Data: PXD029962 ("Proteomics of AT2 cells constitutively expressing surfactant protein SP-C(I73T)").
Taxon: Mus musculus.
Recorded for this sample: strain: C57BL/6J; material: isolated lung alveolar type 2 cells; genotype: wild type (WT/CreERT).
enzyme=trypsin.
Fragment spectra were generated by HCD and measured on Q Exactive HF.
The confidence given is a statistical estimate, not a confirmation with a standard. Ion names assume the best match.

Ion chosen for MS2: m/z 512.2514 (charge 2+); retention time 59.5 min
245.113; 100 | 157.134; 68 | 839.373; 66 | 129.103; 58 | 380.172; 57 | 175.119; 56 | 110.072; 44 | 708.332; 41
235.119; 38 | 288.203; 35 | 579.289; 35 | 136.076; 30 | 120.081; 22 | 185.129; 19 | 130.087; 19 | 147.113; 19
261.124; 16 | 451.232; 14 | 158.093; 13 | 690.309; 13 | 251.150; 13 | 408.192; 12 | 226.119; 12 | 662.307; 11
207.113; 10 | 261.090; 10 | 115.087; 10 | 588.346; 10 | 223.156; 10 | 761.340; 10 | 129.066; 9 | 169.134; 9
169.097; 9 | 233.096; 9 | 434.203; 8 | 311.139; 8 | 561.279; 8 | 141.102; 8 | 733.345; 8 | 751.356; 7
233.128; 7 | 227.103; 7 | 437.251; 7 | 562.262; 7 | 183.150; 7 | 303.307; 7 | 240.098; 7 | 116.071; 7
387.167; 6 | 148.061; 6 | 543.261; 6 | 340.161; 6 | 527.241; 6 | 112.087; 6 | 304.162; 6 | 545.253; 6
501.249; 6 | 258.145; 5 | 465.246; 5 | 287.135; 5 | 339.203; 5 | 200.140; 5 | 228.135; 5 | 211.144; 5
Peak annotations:
* 175.12 = y1
* 304.16 = y2
* 451.23 = y3
* 579.29 = y4
* 708.33 = y5
* 839.37 = y6
* 185.13 = b2
* 158.09 = y1-NH3
* 287.14 = y2-NH3
* 434.20 = y3-NH3
* 561.28 = y4-H2O
* 562.26 = y4-NH3
* 157.13 = a2
* 112.09 = immonium R-NH3
* 120.08 = immonium F
Likeliest peptide: ALMEQFER
Estimated confidence: 0.99
Alternatives: none found
PTMs: none | Theoretical neutral mass: 1022.4855 Da | Precursor mass error: +2.7 ppm | From protein: Threonine synthase-like 2 (Thnsl2, Q80W22) | Position in protein: 339-346 | Species: Mus musculus | Precursor neutral mass: 1022.488 Da